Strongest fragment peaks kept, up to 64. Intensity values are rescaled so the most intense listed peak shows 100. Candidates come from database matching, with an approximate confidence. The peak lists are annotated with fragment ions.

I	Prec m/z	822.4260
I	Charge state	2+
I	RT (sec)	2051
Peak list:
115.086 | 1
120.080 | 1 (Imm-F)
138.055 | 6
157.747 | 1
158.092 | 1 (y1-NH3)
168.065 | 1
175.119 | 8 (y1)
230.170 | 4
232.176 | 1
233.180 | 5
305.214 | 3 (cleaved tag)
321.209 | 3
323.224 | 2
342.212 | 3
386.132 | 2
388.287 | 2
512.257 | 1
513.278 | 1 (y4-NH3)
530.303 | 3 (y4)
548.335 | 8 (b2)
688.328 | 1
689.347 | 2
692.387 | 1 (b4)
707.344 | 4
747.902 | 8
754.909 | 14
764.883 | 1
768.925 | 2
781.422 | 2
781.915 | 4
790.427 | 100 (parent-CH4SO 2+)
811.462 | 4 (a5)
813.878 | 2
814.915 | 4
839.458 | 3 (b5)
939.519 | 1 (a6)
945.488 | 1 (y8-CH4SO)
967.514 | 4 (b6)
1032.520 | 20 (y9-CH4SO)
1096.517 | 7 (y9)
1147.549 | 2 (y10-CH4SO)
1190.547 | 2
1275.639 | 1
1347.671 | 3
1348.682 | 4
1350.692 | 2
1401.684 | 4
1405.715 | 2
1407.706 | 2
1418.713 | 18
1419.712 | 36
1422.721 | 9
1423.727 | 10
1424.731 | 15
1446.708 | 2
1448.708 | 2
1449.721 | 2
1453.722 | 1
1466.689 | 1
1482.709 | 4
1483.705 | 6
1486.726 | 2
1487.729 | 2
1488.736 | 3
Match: K(+304.21)DSGFQM(+15.99)NQLR
Probability correct: 65%
Also possible: (+304.21)-KDSGFQM(+15.99)NQLR (15%)
Positional isomers that this scan does not fully resolve.

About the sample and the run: Organism of origin: Homo sapiens. Proteolysis was carried out with trypsin. The fragmentation method was HCD, and the measurements were made on Orbitrap Exploris 480.